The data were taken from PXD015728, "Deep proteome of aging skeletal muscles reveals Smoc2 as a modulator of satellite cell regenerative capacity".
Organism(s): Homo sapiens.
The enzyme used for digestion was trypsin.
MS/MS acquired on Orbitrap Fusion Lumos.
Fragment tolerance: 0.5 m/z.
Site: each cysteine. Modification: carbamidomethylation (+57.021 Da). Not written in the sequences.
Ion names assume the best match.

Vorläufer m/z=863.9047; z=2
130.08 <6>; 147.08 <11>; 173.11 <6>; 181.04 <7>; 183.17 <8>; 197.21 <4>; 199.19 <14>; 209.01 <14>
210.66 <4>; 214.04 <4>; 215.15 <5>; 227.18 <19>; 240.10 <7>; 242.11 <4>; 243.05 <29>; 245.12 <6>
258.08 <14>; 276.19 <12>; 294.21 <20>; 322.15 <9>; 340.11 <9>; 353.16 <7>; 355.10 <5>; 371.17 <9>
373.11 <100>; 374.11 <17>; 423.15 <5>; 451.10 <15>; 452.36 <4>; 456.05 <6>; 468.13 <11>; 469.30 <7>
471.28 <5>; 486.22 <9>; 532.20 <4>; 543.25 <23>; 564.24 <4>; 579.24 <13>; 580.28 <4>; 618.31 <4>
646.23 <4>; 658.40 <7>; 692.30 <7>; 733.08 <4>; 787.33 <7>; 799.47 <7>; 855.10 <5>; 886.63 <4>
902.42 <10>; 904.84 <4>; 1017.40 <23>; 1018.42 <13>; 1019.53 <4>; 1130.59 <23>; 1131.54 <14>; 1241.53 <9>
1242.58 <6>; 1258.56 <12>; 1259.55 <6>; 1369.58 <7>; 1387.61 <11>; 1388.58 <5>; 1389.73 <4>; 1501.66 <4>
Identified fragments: y1 = 147.08 | y2 = 276.19 | y3 = 373.11 | y4 = 486.22 | y5 = 543.25 | y6 = 658.40 | y7 = 787.33 | y8 = 902.42 | y9 = 1017.40 | y10 = 1130.59 | y11 = 1258.56 | y12 = 1387.61 | y14^2 = 799.47 | b2 = 227.18 | b3 = 340.11 | b11 = 1241.53 | y1-NH3 = 130.08 | y2-H2O = 258.08 | y3-H2O = 355.10 | y12-H2O = 1369.58 | b2-H2O = 209.01 | b3-H2O = 322.15 | b4-H2O = 451.10 | b5-H2O = 579.24 | b6-H2O = 692.30 | a2 = 199.19 | precursor-H2O^2 = 855.10 | y3 13C = 374.11 | y9 13C = 1018.42 | y10 13C = 1131.54 | b11 13C = 1242.58 | y11 13C = 1259.55 | y12 13C = 1388.58
Best candidate: EPLEQLDDEDGLPEK
Match probability: 99%
Bonds covered: 14 of 14
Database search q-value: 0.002
Source protein: Splicing factor, proline- and glutamine-rich (SFPQ, P23246)
Protein's organism: Homo sapiens
Measured neutral mass: 1725.795 Da
Termini: one end was not made by the enzyme
Residues the ladder does not order: none